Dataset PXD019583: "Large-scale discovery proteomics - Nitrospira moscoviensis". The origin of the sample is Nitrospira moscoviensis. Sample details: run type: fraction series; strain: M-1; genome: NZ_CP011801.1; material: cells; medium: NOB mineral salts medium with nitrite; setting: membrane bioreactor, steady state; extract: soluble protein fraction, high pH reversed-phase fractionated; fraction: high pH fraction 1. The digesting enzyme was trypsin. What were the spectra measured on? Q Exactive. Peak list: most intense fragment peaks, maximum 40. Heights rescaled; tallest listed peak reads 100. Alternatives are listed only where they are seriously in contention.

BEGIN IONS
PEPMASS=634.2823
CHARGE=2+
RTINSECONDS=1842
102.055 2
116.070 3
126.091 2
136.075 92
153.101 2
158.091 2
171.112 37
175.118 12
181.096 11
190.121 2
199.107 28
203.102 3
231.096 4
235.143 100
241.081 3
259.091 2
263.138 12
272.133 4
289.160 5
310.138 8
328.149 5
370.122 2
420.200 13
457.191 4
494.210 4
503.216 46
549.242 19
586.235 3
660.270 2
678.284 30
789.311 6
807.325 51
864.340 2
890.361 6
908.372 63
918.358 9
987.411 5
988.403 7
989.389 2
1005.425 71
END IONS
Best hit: YVPTEEEMNR (confidence 0.99)
Mods: none
Precursor error: -3.9 ppm
Explained intensity: 96%
From protein: Putative NHL repeat protein (NITMOv2_1342, A0A0K2G9Z7)
Peak labels:
102.055: imm E
136.075: imm Y
158.091: y_1-NH3
171.112: internal-PT-CO
175.118: y_1
181.096: internal-PT-H2O
199.107: internal-PT
203.102: internal-TE-CO
231.096: internal-TE
235.143: a_2
241.081: internal-EE-H2O
259.091: internal-EE
263.138: b_2
272.133: y_2-NH3
289.160: y_2
310.138: internal-PTE-H2O
328.149: internal-PTE
420.200: y_3
457.191: internal-PTEE
494.210: y_8-H2O^2
503.216: y_8^2
549.242: y_4
586.235: internal-PTEEE
660.270: y_5-H2O
678.284: y_5
789.311: y_6-H2O
807.325: y_6
890.361: y_7-H2O
908.372: y_7
987.411: y_8-H2O
988.403: y_8-NH3
1005.425: y_8